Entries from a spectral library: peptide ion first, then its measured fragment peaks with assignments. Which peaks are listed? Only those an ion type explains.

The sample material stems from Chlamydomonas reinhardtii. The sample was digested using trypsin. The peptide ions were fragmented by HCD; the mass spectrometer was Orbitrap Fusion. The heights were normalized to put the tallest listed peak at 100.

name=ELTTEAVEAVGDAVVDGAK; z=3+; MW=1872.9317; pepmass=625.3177
mass/charge | I(rel) | Ion
:--- | :--- | :---
831.420 | 100 | y9
275.171 | 22 | y3
726.365 | 20 | b7-H2O
774.401 | 20 | y8
944.455 | 18 | b9
873.420 | 18 | b8
215.139 | 17 | a2
744.377 | 16 | b7
489.266 | 16 | y5
855.409 | 14 | b8-H2O
645.308 | 14 | b6
659.372 | 13 | y7
390.197 | 12 | y4
244.092 | 11 | int GDA
588.334 | 10 | y6
300.155 | 9 | int EAV
930.489 | 9 | y10
Chance of being right: 99%

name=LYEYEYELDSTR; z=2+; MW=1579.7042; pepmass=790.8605
mass/charge | I(rel) | Ion
:--- | :--- | :---
249.159 | 100 | a2
1175.519 | 74 | y9
883.415 | 54 | y7
1304.566 | 52 | y10
1012.458 | 48 | y8
277.154 | 48 | b2
136.076 | 46 | imm Y
363.199 | 28 | y3
720.351 | 25 | y6
422.155 | 21 | int EYE
478.225 | 21 | y4
Chance of being right: 99%